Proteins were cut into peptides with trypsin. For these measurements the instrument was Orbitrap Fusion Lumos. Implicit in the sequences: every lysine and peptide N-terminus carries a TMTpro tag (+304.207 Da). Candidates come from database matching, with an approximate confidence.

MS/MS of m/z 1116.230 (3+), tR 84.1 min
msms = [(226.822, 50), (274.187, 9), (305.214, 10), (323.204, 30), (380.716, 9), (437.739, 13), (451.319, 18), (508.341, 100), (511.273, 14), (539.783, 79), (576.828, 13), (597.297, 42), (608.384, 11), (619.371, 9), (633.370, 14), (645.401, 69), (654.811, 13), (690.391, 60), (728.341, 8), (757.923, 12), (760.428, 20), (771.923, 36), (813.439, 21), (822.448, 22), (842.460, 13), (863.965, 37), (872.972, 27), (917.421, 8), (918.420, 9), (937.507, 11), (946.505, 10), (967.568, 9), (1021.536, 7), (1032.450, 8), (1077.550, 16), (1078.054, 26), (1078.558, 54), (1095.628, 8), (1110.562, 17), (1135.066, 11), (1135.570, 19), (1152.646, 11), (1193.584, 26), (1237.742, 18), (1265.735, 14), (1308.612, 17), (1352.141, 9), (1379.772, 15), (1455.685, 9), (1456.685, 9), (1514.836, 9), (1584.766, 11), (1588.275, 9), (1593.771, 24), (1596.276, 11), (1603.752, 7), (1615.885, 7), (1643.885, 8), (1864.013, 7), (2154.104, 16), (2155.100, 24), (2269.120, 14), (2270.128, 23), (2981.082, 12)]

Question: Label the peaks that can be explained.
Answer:
  451.32 y_1 +K
  508.34 y_2 +G
  645.40 y_3 +H
  323.20 y_3^2
  760.43 y_4 +D
  380.72 y_4^2
  437.74 y_5^2 +N
  1021.54 y_6 +F
  511.27 y_6^2
  1078.56 y_7 +G
  539.78 y_7^2
  1193.58 y_8 +N[+0.9840]
  597.30 y_8^2
  1308.61 y_9 +D
  654.81 y_9^2
  1455.69 y_10 +F
  728.34 y_10^2
  608.38 b_2 +FR
  967.57 b_5 +PYV
  1095.63 b_7 +GA
  1152.65 b_8 +G
  576.83 b_8^2
  1265.74 b_9 +I
  633.37 b_9^2
  1379.77 b_10 +N
  690.39 b_10^2
  771.92 b_11^2 +Y
  1643.89 b_12 +T
  822.45 b_12^2
  872.97 b_13^2 +T
  946.51 b_14^2 +F
  2154.10 b_16 +FD
  1077.55 b_16^2
  2269.12 b_17 +N[+0.9840]
  1135.07 b_17^2
  813.44 b_12-H2O^2
  863.97 b_13-H2O^2
  937.51 b_14-H2O^2
  1237.74 a_9
  1615.89 a_12
  1110.56 parent-NH3^3
  305.21 whole tag
  1078.05 b_16^2 13C
  1135.57 b_17^2 13C
  1456.69 y_10 13C
  2155.10 b_16 13C
  2270.13 b_17 13C

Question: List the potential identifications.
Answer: FRPYVGAGINYTTFFDN[+0.9840]GFNDHGK (99%)

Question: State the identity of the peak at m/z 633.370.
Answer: At m/z 633.370 the ion is b_9^2, which denotes the first 9 residues (FRPYVGAGI), charge 2+.

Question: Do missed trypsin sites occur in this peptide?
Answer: None.